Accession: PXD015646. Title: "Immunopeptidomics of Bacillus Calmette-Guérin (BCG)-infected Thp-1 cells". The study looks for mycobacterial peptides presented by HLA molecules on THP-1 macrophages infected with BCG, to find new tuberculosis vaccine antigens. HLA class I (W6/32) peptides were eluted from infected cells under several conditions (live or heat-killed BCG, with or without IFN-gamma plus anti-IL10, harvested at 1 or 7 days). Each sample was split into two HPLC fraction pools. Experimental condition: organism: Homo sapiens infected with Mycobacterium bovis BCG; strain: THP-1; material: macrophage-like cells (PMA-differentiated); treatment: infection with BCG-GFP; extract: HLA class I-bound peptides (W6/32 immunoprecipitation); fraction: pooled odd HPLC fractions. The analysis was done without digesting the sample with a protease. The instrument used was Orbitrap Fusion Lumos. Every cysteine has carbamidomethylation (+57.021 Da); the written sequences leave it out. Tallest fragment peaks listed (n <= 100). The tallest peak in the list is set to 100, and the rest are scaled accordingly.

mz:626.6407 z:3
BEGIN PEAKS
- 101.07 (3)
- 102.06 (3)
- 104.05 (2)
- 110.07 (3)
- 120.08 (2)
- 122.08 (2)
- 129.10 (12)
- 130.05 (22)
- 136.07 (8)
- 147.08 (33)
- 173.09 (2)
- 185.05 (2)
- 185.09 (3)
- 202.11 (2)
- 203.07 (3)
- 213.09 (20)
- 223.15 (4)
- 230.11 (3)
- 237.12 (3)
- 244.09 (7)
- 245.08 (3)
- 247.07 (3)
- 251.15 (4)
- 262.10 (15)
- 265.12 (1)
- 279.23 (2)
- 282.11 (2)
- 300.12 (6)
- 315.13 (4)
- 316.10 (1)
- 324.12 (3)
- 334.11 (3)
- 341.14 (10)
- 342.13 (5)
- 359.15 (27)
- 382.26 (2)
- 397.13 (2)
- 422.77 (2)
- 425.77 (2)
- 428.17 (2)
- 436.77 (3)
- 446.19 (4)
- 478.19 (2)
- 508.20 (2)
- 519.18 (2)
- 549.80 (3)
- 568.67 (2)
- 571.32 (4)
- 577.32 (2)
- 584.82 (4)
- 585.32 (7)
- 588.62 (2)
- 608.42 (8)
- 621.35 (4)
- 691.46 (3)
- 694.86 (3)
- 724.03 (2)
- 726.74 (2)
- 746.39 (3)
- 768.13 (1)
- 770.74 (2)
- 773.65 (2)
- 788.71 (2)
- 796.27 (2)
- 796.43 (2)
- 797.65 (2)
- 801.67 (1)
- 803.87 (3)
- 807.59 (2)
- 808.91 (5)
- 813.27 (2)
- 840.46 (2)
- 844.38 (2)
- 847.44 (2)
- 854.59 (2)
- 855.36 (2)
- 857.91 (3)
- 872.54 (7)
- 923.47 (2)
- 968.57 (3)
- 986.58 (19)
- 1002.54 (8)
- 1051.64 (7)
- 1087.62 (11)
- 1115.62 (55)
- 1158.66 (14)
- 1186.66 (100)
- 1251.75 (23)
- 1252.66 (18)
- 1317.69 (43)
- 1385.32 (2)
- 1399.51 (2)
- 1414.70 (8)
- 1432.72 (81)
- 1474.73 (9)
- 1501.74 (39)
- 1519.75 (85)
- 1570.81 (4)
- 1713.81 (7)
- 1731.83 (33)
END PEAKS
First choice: KPRIITYNEAMDSPDQ
Reliability: uncertain
Alternative assignments: PKRIITYNEAMDSPDQ (outside chance)
Two adjacent residues could be the other way round.
Peaks accounted for (first sequence): immonium Q (101.07); immonium E (102.06); immonium M (104.05); y1-NH3 (130.05); immonium Y (136.07); y1 (147.08); internal DS-H2O (185.05); internal SP (185.09); internal DS (203.07); internal PD (213.09); internal TY-CO (237.12); y2-H2O (244.09); y2-NH3 (245.08); internal MD (247.07); y2 (262.10); internal TY (265.12); internal DSP-H2O (282.11); internal DSP (300.12); internal NEA (315.13); internal MDS-H2O (316.10); internal MDS (334.11); y3-H2O (341.14); y3-NH3 (342.13); y3 (359.15); b3 (382.26); y4-H2O (428.17); b7++ (436.77); y4 (446.19); internal YNEA (478.19); internal TYNE (508.20); b9-NH3++ (549.80); b10-H2O++ (584.82); b10-NH3++ (585.32); b5 (608.42); b6-H2O (691.46); b14++ (808.91); b15-NH3++ (857.91); b7 (872.54); b8-H2O (968.57); b8 (986.58); a9 (1087.62); b9 (1115.62); a10 (1158.66); b10 (1186.66); b11 (1317.69); b12-H2O (1414.70); b12 (1432.72); b13-H2O (1501.74); b13 (1519.75); b15-H2O (1713.81); b15 (1731.83)